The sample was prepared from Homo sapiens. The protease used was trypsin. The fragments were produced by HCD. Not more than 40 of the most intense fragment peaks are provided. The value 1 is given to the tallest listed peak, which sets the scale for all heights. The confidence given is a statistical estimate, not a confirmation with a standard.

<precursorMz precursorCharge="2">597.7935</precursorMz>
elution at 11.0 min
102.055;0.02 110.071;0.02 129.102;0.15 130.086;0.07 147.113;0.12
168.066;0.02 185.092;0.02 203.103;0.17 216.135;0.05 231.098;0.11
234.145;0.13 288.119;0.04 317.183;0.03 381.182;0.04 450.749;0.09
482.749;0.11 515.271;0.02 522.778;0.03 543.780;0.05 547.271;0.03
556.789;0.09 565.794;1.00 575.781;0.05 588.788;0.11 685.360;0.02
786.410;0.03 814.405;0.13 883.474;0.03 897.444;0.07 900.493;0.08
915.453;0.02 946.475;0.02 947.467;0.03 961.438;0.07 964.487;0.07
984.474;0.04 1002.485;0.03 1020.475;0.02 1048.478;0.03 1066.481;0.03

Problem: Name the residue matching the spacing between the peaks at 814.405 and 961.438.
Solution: A difference of 147.033 is observed; it matches methionine (M) with oxidation, residue mass 147.035.

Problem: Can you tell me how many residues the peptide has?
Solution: Residue count: 10.

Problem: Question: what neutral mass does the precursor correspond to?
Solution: Applying (m/z − 1.00728) × 2 yields 1193.572 Da.

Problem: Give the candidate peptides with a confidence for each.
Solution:
- TEGLRQEM(ox)SK (confidence 99%)

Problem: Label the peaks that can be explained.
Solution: y1 +K = 147.113 | y2 +S = 234.145 | y3 +M(ox) = 381.182 | y8 = 964.487 | y8(2+) = 482.749 | y9(2+) +E = 547.271 | b2 +TE = 231.098 | b3 +G = 288.119 | b6 +LRQ = 685.360 | b7 +E = 814.405 | b8 +M(ox) = 961.438 | b9 +S = 1048.478 | y1-18 = 129.102 | y1-17 = 130.086 | y2-18 = 216.135 | y3-64 = 317.183 | y8-64 = 900.493 | y8-18 = 946.475 | y8-17 = 947.467 | y8-64(2+) = 450.749 | y9-64(2+) = 515.271 | b8-64 = 897.444 | b9-64 = 984.474 | a2 = 203.103 | a7 = 786.410 | a9 = 1020.475 | parent-64(2+) = 565.794 | parent-18(2+) = 588.788 | immonium E = 102.055

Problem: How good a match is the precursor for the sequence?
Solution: Calculated m/z 597.7928 implies an error of +1.2 ppm.

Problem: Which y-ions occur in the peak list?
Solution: y1, y2, y3, y8 and y9.